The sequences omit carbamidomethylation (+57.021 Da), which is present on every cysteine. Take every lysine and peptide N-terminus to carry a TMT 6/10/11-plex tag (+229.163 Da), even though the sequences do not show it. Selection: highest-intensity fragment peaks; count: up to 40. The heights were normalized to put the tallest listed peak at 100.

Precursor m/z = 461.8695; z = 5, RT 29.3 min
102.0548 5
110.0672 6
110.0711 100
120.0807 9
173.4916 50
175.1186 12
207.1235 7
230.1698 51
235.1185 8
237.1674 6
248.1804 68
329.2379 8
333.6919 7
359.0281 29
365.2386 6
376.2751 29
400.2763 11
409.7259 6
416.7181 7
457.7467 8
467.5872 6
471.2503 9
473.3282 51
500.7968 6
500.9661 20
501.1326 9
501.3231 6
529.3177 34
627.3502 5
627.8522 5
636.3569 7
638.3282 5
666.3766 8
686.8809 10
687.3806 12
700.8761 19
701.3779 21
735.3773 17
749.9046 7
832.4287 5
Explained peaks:
376.2751,y1+
473.3282,y2+
237.1674,y2++
329.2379,b1+
400.2763,b2+
529.3177,b3+
666.3766,b4+
333.6919,b4++
636.3569,b10++
700.8761,b11++
467.5872,b11+++
627.3502,b10-H2O++
501.3231,a3+
207.1235,int. HP-CO
235.1185,int. HP
638.3282,int. PRPASE
102.0548,Imm-E
110.0711,Imm-H
230.1698,tag ion
627.8522,b10-H2O++ M+1
701.3779,b11++ M+1
Suggested sequence: VAEHPPRPASEPHVVPK
How sure: firm
Chemical formula: C99[13C]8H171N27[15N]2O27
Monoisotopic mass: 2304.3108 Da
Intensity explained: 57%
Cleavages seen: 8 of 16
Residues whose order the peaks leave open: P5-S10, P12-V15

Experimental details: This one is from Sus scrofa domesticus. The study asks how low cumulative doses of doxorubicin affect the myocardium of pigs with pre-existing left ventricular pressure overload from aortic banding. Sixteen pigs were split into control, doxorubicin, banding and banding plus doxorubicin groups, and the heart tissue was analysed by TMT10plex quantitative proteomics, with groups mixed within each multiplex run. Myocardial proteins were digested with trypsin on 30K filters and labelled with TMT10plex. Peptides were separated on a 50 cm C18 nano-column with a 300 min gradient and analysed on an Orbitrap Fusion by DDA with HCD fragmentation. Enzyme used for proteolysis: trypsin. Fragmentation was carried out by HCD, with Orbitrap Fusion as the instrument.